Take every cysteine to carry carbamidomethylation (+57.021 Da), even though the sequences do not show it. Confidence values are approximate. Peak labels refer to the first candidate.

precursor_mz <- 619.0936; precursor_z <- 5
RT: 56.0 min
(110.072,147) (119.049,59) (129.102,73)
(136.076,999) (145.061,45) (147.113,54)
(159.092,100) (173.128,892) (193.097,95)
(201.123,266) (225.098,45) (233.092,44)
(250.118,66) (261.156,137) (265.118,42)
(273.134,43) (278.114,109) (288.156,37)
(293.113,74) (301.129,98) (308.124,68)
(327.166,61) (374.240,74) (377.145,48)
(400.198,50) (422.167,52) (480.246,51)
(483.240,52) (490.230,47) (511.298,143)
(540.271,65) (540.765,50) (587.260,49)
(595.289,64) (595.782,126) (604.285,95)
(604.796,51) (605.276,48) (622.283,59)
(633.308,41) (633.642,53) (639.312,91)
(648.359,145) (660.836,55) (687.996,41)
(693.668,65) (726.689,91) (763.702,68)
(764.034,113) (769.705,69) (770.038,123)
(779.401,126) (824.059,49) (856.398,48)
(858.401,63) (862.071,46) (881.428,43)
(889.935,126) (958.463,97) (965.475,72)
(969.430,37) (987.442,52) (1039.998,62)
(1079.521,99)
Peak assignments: H immonium at 110.072, y1-18 at 129.102, Y immonium at 136.076, int. SG at 145.061, y1 at 147.113, W immonium at 159.092, a2 at 173.128, b2 at 201.123, int. HS at 225.098, int. YN-28 at 250.118, y2 at 261.156, int. YE-28 at 265.118, int. YH-28 at 273.134, int. YN at 278.114, b3 at 288.156, int. YE at 293.113, int. YH at 301.129, int. SGY at 308.124, b4-18 at 327.166, y3 at 374.240, int. VYH at 400.198, int. SGYN at 422.167, y7^2 at 483.240, b5-18 at 490.230, y4 at 511.298, y9-17^2 at 595.782, b6 at 622.283, y15^3 at 639.312, y5 at 648.359, y10^2 at 660.836, y16^3 at 693.668, y17^3 at 726.689, y18^3 at 769.705, y18^3+i at 770.038, y6 at 779.401, y19^3 at 824.059, y20^3 at 862.071, y14-17^2 at 881.428, y14^2 at 889.935, y15^2 at 958.463, y7 at 965.475, y16^2 at 1039.998, y8 at 1079.521
Hits:
1) SLSGYNYEVYHSLEEIQNWMHHLNK: 0.99
Mods: none | Elemental formula: C139H199N37O42S | Calculated monoisotopic mass: 3090.4294 Da | Intensity explained: 81% | Cleavages seen: 18 of 24 | Precursor neutral mass: 3090.432 Da

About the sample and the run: Taxonomy: Homo sapiens. Digested with trypsin. Fragmentation was done with HCD.